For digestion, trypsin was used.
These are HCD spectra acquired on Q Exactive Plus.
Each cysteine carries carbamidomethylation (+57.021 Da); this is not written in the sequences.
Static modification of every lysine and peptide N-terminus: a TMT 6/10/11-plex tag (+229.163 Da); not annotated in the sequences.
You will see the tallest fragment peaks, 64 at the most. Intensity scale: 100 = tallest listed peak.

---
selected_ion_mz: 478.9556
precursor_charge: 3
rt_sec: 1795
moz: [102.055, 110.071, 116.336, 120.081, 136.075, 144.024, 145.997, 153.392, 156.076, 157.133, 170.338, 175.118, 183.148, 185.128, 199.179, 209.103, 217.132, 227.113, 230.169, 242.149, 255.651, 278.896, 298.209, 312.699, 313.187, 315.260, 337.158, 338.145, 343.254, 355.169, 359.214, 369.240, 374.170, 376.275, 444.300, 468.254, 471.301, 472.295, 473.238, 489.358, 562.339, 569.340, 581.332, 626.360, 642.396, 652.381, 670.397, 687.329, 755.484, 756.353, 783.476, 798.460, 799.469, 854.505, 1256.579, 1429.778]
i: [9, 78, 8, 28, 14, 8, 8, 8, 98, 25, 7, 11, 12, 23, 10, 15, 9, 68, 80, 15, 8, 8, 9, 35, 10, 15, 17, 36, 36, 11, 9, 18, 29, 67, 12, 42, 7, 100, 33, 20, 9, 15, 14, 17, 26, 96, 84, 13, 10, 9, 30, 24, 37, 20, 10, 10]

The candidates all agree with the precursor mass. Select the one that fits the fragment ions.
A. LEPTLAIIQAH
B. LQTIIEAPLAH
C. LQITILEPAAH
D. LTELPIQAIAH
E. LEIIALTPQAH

A = LEPTLAIIQAH. Count the b and y ions that match: 12 for A, 3 for B, 3 for C, 6 for D and 5 for E.

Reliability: almost certain
Interpreted peaks: 156.076 is y1 +H | 227.113 is y2 +A | 355.169 is y3 +Q | 468.254 is y4 +I | 581.332 is y5 +I | 652.381 is y6 +A | 343.254 is b1 +L | 472.295 is b2 +E | 569.340 is b3 +P | 670.397 is b4 +T | 783.476 is b5 +L | 854.505 is b6 +A | 209.103 is y2-H2O | 337.158 is y3-H2O | 338.145 is y3-NH3 | 315.260 is a1 | 444.300 is a2 | 642.396 is a4 | 755.484 is a5 | 157.133 is int. LA-CO | 185.128 is int. LA | 242.149 is int. IQ | 298.209 is int. LAI | 313.187 is int. IQA | 102.055 is imm(E) | 110.071 is imm(H) | 230.169 is intact tag